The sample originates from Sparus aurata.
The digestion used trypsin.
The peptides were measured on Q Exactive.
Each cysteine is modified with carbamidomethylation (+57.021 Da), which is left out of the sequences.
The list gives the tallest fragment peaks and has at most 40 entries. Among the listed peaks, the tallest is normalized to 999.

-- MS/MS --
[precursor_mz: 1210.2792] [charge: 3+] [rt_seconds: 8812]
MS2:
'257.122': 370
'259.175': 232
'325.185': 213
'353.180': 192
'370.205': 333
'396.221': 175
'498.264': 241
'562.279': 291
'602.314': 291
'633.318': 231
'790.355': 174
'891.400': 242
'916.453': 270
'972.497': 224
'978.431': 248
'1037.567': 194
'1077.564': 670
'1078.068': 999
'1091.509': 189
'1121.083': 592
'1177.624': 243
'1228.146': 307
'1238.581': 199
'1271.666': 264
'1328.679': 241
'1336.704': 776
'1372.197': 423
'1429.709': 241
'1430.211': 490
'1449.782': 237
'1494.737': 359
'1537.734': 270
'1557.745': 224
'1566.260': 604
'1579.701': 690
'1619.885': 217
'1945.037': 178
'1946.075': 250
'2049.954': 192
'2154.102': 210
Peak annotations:
ion	m/z
y5	562.279
y6 +A	633.318
y17 2+	972.497
y19 2+ +PL	1077.564
y20 2+ +S	1121.083
y21 2+ +L	1177.624
y22 2+ +T	1228.146
y23 2+ +S	1271.666
y24 2+ +N	1328.679
y25 2+ +S	1372.197
y26 2+ +D	1429.709
y28 2+ +SE	1537.734
y29 2+ +G	1566.260
b4	370.205
b5 +Q	498.264
y29-NH3 2+	1557.745
b4-NH3	353.180
internal QQ	257.122
y19 2+ iso1	1078.068
y26 2+ iso1	1430.211
Peptide call: LGAQQGSEDSNSTLSPLLEEINSLRDQLASQEAK [fairly confident, 90%]
Explained intensity: 57%
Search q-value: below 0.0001
Protein match: CAP-Gly domain containing linker protein 1 (CLIP1, A0A671VVG4)
Protein positions: 512-545
Order not shown by the fragments: L1-Q4, S7-E8, P16-L17, L18-L28, S30-K34
Another precursor seems to contribute: NLNEDTTSLSFSRDELGGLPEDFLSSLEQDGDK, 3+, precursor 1210.23. Ions: y8 891.400, y9 978.431, y10 1091.509, y11 1238.581, y14 1579.701, b19 2049.954